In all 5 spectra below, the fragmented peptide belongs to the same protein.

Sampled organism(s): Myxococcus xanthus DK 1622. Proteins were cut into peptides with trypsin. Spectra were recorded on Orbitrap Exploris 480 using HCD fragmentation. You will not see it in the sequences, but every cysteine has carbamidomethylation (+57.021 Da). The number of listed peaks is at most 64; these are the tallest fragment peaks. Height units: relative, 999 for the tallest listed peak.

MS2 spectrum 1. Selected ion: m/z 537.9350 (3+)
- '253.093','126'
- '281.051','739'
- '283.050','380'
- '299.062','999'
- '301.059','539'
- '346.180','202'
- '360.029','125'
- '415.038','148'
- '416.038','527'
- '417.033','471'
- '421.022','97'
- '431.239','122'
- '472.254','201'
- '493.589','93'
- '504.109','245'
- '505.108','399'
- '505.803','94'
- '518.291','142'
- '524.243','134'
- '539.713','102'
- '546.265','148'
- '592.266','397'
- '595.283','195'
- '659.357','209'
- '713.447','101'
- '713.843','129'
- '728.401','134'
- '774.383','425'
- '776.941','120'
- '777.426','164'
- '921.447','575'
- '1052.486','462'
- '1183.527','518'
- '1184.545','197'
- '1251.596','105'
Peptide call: TLTLMMFDIDHFK (0.99)
Assignments: 346.180 = int. TLM; 431.239 = y3; 546.265 = y4; 592.266 = y9^2; 659.357 = y5; 774.383 = y6; 921.447 = y7; 1052.486 = y8; 1183.527 = y9

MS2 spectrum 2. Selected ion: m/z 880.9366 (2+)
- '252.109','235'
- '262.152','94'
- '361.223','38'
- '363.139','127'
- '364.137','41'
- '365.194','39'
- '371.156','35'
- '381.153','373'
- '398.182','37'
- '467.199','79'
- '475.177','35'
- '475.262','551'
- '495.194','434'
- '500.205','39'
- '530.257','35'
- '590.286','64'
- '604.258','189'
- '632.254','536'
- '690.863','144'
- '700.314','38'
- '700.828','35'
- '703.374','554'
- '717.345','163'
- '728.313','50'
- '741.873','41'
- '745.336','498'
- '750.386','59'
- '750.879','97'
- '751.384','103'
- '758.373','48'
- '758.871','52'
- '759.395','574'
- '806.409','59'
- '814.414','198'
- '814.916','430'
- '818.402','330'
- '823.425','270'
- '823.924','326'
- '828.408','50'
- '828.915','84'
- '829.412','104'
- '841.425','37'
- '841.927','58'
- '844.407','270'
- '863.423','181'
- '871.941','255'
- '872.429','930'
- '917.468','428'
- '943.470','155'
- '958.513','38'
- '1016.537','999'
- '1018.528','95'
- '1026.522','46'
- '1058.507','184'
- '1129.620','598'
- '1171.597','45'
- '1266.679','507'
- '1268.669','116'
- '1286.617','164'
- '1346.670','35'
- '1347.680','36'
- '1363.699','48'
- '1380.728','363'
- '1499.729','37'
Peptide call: DQHNHIVVDLDNVSR (0.99)
Assignments: 252.109 = int. HN; 262.152 = y2; 361.223 = y3; 363.139 = b3-H2O; 365.194 = int. NHI; 381.153 = b3; 467.199 = a4; 475.262 = y4; 495.194 = b4; 590.286 = y5; 604.258 = a5; 632.254 = b5; 690.863 = y12^2; 700.828 = b12^2; 703.374 = y6; 717.345 = a6; 728.313 = b6-NH3; 745.336 = b6; 750.386 = y13-H2O^2; 750.879 = y13-NH3^2; 751.384 = y13-NH3^2 13C; 759.395 = y13^2; 814.414 = y14-H2O^2; 814.916 = y14-NH3^2; 818.402 = y7; 823.425 = y14^2; 823.924 = y14^2 13C; 844.407 = b7; 871.941 = p-H2O^2; 872.429 = p-NH3^2; 917.468 = y8; 943.470 = b8; 1016.537 = y9; 1058.507 = b9; 1129.620 = y10; 1171.597 = b10; 1266.679 = y11; 1286.617 = b11; 1363.699 = y12-NH3; 1380.728 = y12; 1499.729 = b13

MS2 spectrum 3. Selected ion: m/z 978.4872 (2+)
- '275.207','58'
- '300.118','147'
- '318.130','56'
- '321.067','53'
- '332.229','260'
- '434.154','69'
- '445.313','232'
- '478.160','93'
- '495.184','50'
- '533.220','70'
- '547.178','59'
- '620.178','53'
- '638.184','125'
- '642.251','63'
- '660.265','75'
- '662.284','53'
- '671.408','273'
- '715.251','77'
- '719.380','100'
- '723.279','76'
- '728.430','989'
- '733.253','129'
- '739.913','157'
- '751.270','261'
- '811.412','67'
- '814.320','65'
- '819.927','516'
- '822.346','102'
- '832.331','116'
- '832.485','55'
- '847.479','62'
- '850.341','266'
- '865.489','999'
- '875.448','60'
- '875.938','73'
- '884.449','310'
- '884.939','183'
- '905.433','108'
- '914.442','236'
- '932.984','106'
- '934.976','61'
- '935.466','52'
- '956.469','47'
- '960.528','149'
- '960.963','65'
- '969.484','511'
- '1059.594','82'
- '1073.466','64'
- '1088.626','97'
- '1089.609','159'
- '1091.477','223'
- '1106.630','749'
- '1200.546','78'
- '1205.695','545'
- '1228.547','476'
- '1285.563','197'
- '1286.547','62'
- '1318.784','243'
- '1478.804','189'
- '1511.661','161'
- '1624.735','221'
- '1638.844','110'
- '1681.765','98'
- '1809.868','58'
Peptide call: STECCLVQIHGPELGKK (0.99)
Assignments: 275.207 = y2; 300.118 = b3-H2O; 318.130 = b3; 321.067 = int. CC; 332.229 = y3; 434.154 = int. CCL; 445.313 = y4; 478.160 = b4; 533.220 = int. CCLV; 620.178 = b5-H2O; 638.184 = b5; 671.408 = y6; 723.279 = a6; 728.430 = y7; 739.913 = y13^2; 751.270 = b6; 811.412 = y14-NH3^2; 819.927 = y14^2; 822.346 = a7; 832.331 = b7-H2O; 847.479 = y8-H2O; 850.341 = b7; 865.489 = y8; 875.448 = y15-H2O^2; 875.938 = y15-NH3^2; 884.449 = y15^2; 905.433 = b16^2; 934.976 = y16^2; 969.484 = p-H2O^2; 1073.466 = b9-H2O; 1088.626 = y10-H2O; 1089.609 = y10-NH3; 1091.477 = b9; 1106.630 = y10; 1200.546 = a10; 1205.695 = y11; 1228.547 = b10; 1285.563 = b11; 1318.784 = y12; 1478.804 = y13; 1511.661 = b13; 1624.735 = b14; 1638.844 = y14; 1681.765 = b15; 1809.868 = b16

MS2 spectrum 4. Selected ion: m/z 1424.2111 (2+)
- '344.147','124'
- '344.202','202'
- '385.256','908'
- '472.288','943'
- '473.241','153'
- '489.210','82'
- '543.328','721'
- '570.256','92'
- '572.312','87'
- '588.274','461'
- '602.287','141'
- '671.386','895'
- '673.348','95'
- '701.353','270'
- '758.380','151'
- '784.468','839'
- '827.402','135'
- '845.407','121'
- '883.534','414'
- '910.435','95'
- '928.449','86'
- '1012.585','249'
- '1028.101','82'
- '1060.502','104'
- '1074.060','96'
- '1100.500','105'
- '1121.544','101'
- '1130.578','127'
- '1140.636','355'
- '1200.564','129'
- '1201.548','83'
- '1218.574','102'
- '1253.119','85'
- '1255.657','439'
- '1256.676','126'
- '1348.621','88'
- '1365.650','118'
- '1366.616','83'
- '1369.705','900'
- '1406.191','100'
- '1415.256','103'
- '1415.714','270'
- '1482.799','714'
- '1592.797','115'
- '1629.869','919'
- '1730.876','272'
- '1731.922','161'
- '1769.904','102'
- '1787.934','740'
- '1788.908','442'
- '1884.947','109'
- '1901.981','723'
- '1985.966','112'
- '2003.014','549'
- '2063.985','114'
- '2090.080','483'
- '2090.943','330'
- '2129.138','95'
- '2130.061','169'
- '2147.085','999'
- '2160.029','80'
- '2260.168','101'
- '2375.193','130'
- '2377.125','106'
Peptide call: MLVEDLGSTNGTFLNDQEVLQASPLR (0.99)
Assignments: 344.147 = int. VED; 344.202 = b3; 385.256 = y3; 472.288 = y4; 473.241 = b4; 543.328 = y5; 570.256 = b5-H2O; 588.274 = b5; 671.386 = y6; 701.353 = b6; 758.380 = b7; 784.468 = y7; 827.402 = b8-H2O; 845.407 = b8; 883.534 = y8; 928.449 = b9-H2O; 1012.585 = y9; 1060.502 = b10; 1074.060 = y20^2; 1100.500 = b11-NH3; 1130.578 = y21^2; 1140.636 = y10; 1200.564 = b12-H2O; 1201.548 = b12-NH3; 1218.574 = b12; 1255.657 = y11; 1348.621 = b13-NH3; 1365.650 = b13; 1369.705 = y12; 1415.714 = p-NH3^2; 1482.799 = y13; 1629.869 = y14; 1730.876 = y15; 1769.904 = y16-H2O; 1787.934 = y16; 1884.947 = y17-NH3; 1901.981 = y17; 1985.966 = y18-NH3; 2003.014 = y18; 2063.985 = b19; 2090.080 = y19; 2130.061 = y20-NH3; 2147.085 = y20; 2160.029 = b20-NH3; 2260.168 = y21; 2375.193 = y22

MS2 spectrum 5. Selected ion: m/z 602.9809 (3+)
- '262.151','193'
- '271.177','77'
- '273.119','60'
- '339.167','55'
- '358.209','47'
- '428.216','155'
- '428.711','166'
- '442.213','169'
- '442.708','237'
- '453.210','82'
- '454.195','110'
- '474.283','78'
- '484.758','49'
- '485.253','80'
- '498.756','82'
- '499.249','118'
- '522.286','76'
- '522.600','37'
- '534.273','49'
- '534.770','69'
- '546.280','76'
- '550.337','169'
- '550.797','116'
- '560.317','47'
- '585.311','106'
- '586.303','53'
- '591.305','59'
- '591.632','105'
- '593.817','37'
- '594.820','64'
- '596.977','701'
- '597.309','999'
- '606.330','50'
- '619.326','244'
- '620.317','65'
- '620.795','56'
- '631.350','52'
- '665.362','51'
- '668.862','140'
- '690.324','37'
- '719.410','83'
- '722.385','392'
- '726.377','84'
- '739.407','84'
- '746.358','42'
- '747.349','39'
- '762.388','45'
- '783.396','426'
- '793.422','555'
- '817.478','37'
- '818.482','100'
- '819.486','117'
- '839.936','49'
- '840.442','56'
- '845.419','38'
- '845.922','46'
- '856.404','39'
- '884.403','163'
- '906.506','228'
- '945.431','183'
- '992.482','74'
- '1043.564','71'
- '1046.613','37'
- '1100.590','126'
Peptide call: QINDVHGHLAGDYVLR (0.99)
Assignments: 271.177 = y2-NH3; 339.167 = b3-NH3; 442.213 = b8-H2O^2; 442.708 = b8-NH3^2; 453.210 = b4-H2O; 454.195 = b4-NH3; 498.756 = b9-H2O^2; 499.249 = b9-NH3^2; 522.286 = y9^2; 522.600 = y14^3; 534.273 = b10-H2O^2; 534.770 = b10-NH3^2; 550.337 = y4; 550.797 = y10^2; 596.977 = p-H2O^3; 597.309 = p-NH3^3; 619.326 = y11^2; 620.795 = b12-NH3^2; 665.362 = y5; 668.862 = y12^2; 690.324 = b6-NH3; 722.385 = y6; 726.377 = y13^2; 746.358 = b7-H2O; 747.349 = b7-NH3; 783.396 = y14^2; 793.422 = y7; 839.936 = y15^2; 840.442 = y15^2 13C; 884.403 = b8-NH3; 906.506 = y8; 1043.564 = y9; 1100.590 = y10

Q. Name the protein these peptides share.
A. diguanylate cyclase (MXAN_1525, Q1DC46).

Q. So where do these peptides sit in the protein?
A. STECCLVQIHGPELGKK (82-98), DQHNHIVVDLDNVSR (111-125), MLVEDLGSTNGTFLNDQEVLQASPLR (137-162), TLTLMMFDIDHFK (225-237), QINDVHGHLAGDYVLR (238-253).

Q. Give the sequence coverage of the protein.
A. 87 of 354 residues, which is 25%.